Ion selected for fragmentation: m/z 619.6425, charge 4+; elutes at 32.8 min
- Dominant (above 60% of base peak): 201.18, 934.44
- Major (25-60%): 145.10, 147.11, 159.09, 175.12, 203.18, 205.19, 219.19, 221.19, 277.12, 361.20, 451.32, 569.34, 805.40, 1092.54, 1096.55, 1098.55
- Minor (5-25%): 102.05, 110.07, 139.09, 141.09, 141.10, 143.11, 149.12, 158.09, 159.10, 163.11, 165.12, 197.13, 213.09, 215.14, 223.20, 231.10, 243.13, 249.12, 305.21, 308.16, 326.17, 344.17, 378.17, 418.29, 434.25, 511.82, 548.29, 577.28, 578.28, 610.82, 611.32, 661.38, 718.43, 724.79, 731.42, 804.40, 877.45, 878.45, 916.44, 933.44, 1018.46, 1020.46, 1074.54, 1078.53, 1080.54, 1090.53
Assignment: [iTRAQ8plex]-LK[iTRAQ8plex]GDDLQTIK[iTRAQ8plex]K[iTRAQ8plex]
Chance of being right: 90%
Modifications: an iTRAQ 8-plex tag on the N-terminus, an iTRAQ 8-plex tag on K2, an iTRAQ 8-plex tag on K10 and an iTRAQ 8-plex tag on K11
Elemental formula: C83[13C]28H195N27[15N]4O30
Calculated mass: 2474.5507 Da
Precursor error: -4.0 ppm
Share of listed intensity explained: 8%
Bonds covered: 4 of 10
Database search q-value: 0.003
Neutral mass: 2474.541 Da
Ions assigned: b1 = 418.29 | y1 = 451.32 | b4^2 = 511.82 | b5^2 = 569.34 | b8-H2O^2 = 731.42

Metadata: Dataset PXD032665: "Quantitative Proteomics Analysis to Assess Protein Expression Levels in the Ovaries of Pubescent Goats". The biological source of the sample is Capra hircus. Sample details: strain: Anhui white goat; material: ovary; itraq mix: prepubertal and pubertal ovaries. Proteolysis: trypsin. Instrument: Q Exactive HF.